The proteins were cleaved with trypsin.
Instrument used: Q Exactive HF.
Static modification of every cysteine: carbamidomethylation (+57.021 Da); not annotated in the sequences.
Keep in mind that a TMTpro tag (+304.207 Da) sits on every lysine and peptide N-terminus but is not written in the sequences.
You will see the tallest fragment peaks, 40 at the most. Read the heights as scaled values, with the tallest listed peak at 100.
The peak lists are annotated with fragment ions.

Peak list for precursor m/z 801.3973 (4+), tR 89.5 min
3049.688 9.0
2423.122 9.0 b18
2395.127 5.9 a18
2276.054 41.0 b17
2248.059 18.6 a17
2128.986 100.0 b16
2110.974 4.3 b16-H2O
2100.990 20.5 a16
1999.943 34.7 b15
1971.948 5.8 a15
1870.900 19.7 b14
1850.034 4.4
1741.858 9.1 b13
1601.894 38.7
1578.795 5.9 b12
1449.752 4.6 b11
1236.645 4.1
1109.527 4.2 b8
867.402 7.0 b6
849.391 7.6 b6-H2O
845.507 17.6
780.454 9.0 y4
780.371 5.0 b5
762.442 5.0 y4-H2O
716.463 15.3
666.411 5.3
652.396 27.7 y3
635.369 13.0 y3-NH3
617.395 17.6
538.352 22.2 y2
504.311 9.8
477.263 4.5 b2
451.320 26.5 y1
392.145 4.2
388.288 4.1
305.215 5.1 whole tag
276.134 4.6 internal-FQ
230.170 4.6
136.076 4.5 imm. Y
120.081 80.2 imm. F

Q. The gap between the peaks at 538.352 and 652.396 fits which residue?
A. The distance between the peaks is 114.044, which fits the residue mass of asparagine (N), 114.043.

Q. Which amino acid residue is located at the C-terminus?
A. K, that is, lysine.

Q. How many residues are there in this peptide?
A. 22 residues in total.

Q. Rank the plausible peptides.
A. GN(deam)SSESIEAIREYEEEFFQNSK
Confidence in the match: 95%
Could also be: nothing close

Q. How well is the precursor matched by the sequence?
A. The theoretical m/z is 801.3973, which gives an error of +0.1 ppm.

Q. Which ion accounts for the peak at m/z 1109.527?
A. The ion b8 accounts for m/z 1109.527: the first 8 residues (GNSSESIE), charge 1+.

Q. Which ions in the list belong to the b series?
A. b2, b5, b6, b8, b11, b12, b13, b14, b15, b16, b17 and b18.